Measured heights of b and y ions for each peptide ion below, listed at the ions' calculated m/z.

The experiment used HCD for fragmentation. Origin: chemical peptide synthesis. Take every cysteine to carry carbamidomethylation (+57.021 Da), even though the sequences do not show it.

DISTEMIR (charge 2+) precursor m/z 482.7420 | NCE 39
175.119 [31] <y1>
229.118 [12] <b2>
288.203 [5] <y2>
316.150 [1] <b3>
419.243 [21] <y3>
548.286 [18] <y4>
649.334 [18] <y5>
736.366 [100] <y6>

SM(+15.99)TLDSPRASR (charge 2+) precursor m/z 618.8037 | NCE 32
175.119 [11] <y1>
235.075 [7] <b2>
293.675 [4] <y5++>
333.188 [3] <y3>
336.122 [5] <b3>
337.191 [100] <y6++>
394.704 [2] <y7++>
451.246 [6] <y8++>
501.770 [10] <y9++>
673.374 [11] <y6>
788.401 [4] <y7>
1062.488 [1] <b10>

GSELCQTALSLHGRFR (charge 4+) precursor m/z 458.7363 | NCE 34
145.061 [13] <b2>
175.119 [16] <y1>
274.103 [10] <b3>
322.187 [4] <y2>
336.688 [11] <y5++>
387.187 [8] <b4>
393.230 [11] <y6++>
436.746 [68] <y7++>
482.586 [2] <y12+++>
493.288 [100] <y8++>
528.807 [76] <y9++>
535.310 [5] <y4>
547.218 [5] <b5>
579.331 [53] <y10++>
643.360 [20] <y11++>
672.369 [6] <y5>
723.375 [16] <y12++>
785.453 [2] <y6>
872.485 [3] <y7>

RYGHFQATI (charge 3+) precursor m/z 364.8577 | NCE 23
132.102 [29] <y1>
233.150 [4] <y2>
257.630 [3] <b4++>
331.164 [7] <b5++>
377.193 [2] <b3>
395.193 [100] <b6++>
430.712 [70] <b7++>
481.236 [13] <b8++>
514.252 [17] <b4>
661.320 [14] <b5>
789.379 [2] <b6>

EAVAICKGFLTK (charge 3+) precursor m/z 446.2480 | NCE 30
147.113 [22] <y1>
201.087 [7] <b2>
248.160 [21] <y2>
300.155 [1] <b3>
347.218 [3] <y6++>
361.245 [6] <y3>
427.234 [79] <y7++>
483.776 [48] <y8++>
484.277 [29] <b5>
508.313 [4] <y4>
519.294 [100] <y9++>
565.334 [33] <y5>
568.828 [19] <y10++>
604.347 [4] <y11++>
693.429 [27] <y6>
853.460 [45] <y7>
966.544 [6] <y8>
1037.581 [3] <y9>

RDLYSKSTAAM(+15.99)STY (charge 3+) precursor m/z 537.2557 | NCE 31
182.081 [100] <y1>
272.135 [5] <b2>
283.129 [22] <y2>
370.161 [3] <y3>
382.208 [2] <b6++>
385.219 [11] <b3>
425.725 [6] <b7++>
476.248 [5] <b8++>
511.767 [18] <b9++>
547.285 [61] <b10++>
548.283 [38] <b4>
620.803 [23] <b11++>
635.315 [27] <b5>
664.319 [8] <b12++>
714.843 [6] <b13++>
763.410 [10] <b6>
850.442 [2] <b7>
951.489 [2] <b8>
1022.527 [2] <b9>
1093.564 [3] <b10>

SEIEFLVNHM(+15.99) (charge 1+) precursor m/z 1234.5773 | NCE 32
166.053 [15] <y1>
217.082 [17] <b2>
303.112 [87] <y2>
330.166 [31] <b3>
417.155 [100] <y3>
459.209 [56] <b4>
516.224 [44] <y4>
606.277 [82] <b5>
629.308 [21] <y5>
719.361 [69] <b6>
776.376 [12] <y6>
818.429 [39] <b7>
1069.531 [46] <b9>